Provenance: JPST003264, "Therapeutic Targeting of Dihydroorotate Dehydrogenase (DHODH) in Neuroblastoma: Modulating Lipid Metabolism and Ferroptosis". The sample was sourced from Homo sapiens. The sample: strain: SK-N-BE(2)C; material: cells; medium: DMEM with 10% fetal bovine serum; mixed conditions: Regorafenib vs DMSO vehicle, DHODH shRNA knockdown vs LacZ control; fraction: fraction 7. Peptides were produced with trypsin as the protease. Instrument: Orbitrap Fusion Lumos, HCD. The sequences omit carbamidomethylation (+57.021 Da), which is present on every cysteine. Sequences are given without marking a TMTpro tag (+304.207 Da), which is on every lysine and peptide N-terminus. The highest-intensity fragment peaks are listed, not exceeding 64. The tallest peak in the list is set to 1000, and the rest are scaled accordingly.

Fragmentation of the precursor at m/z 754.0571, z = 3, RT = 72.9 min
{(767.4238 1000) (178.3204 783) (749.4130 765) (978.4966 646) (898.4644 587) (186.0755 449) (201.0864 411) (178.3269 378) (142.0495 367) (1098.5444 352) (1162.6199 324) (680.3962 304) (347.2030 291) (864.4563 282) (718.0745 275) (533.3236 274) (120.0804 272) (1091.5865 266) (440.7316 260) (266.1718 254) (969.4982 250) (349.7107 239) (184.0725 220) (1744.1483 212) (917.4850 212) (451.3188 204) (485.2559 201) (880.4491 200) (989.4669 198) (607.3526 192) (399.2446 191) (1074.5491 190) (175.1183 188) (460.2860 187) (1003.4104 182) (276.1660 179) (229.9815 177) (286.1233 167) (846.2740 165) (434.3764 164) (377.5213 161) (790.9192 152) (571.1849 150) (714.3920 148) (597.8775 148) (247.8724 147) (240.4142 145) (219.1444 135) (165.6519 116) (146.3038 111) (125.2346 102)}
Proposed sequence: LDFSMAEALNQEFLATR
Estimated confidence: 0.99
PTMs: only the fixed ones
Formula: C94[13C]7H159N23[15N]2O31S
Matched intensity: 51%
Bond coverage: 14 of 16
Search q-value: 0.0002
From protein: Peripherin (PRPH, P41219)
Residues: 78-94
Protein's organism: Homo sapiens
Measured neutral mass: 2259.149 Da
Stretches of unproven order: L1-D2, Q11-E12
Explained peaks:
{(767.4238 1000)[b(4)] (178.3204 783)[none] (749.4130 765)[b(4)-H2O] (978.4966 646)[y(8)] (898.4644 587)[b(5)] (186.0755 449)[none] (201.0864 411)[int(AE)] (178.3269 378)[none] (142.0495 367)[none] (1098.5444 352)[b(7)] (1162.6199 324)[y(10)] (680.3962 304)[b(3)] (347.2030 291)[y(3)] (864.4563 282)[y(7)] (718.0745 275)[none] (533.3236 274)[b(2)] (120.0804 272)[Imm-F] (1091.5865 266)[y(9)] (440.7316 260)[none] (266.1718 254)[none] (969.4982 250)[b(6)] (349.7107 239)[none] (184.0725 220)[none] (1744.1483 212)[none] (917.4850 212)[none] (451.3188 204)[none] (485.2559 201)[none] (880.4491 200)[b(5)-H2O] (989.4669 198)[none] (607.3526 192)[y(5)] (399.2446 191)[none] (1074.5491 190)[y(9)-NH3] (175.1183 188)[y(1)] (460.2860 187)[y(4)] (1003.4104 182)[none] (276.1660 179)[y(2)] (229.9815 177)[none] (286.1233 167)[none] (846.2740 165)[none] (434.3764 164)[none] (377.5213 161)[none] (790.9192 152)[none] (571.1849 150)[none] (714.3920 148)[none] (597.8775 148)[none] (247.8724 147)[none] (240.4142 145)[none] (219.1444 135)[none] (165.6519 116)[none] (146.3038 111)[none] (125.2346 102)[none]}